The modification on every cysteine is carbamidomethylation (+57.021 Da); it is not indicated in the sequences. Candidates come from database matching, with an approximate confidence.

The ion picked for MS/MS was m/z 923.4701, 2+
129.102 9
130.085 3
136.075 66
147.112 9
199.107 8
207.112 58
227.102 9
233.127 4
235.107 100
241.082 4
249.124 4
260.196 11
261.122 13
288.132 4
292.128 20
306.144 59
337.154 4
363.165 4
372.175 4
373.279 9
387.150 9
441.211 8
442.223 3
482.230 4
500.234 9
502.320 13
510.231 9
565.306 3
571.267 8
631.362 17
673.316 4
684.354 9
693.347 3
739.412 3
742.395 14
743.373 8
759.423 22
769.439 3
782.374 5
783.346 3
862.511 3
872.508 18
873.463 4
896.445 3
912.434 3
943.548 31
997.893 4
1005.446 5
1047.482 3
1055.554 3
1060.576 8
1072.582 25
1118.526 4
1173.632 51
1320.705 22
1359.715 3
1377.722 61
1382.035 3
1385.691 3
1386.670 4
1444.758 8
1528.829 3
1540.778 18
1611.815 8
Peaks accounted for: 147.112 -> y1 +K; 260.196 -> y2 +L; 373.279 -> y3 +I; 502.320 -> y4 +E; 631.362 -> y5 +E; 759.423 -> y6 +Q; 872.508 -> y7 +L; 943.548 -> y8 +A; 1072.582 -> y9 +E; 1173.632 -> y10 +T; 1320.705 -> y11 +F; 1377.722 -> y12 +G; 1540.778 -> y13 +Y; 1611.815 -> y14 +A; 235.107 -> b2 +YA; 306.144 -> b3 +A; 129.102 -> y1-H2O; 130.085 -> y1-NH3; 742.395 -> y6-NH3; 1055.554 -> y9-NH3; 1359.715 -> y12-H2O; 288.132 -> b3-H2O; 207.112 -> a2; 249.124 -> internal FT; 292.128 -> internal AYG; 363.165 -> internal AAYG; 372.175 -> internal EEI; 387.150 -> internal QEE; 500.234 -> internal LQEE; 136.075 -> imm. Y
Peptide matches:
#1 YAAYGFTEALQEEILK, 0.99
Molecular formula: C86H128N18O27
Precursor error: +3.3 ppm
Matched intensity: 80%
Backbone bonds with an ion: 14 of 15
Protein match: Short-chain dehydrogenase/reductase 3 (MEDL_43176, A0A8S3TJ33)
Organism: Mytilus edulis
Precursor neutral mass: 1844.926 Da
Stretches of unproven order: Y1-A2

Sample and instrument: The sample was sourced from Mytilus edulis. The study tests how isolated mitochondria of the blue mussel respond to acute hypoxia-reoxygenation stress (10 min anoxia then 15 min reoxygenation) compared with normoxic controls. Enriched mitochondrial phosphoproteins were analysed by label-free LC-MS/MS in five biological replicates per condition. Conditions of this sample: material: digestive gland mitochondria; extract: phosphoprotein enrichment; treatment: hypoxia-reoxygenation (10 min anoxia, 15 min reoxygenation). Enzyme used for proteolysis: trypsin. Spectrometer: Q Exactive.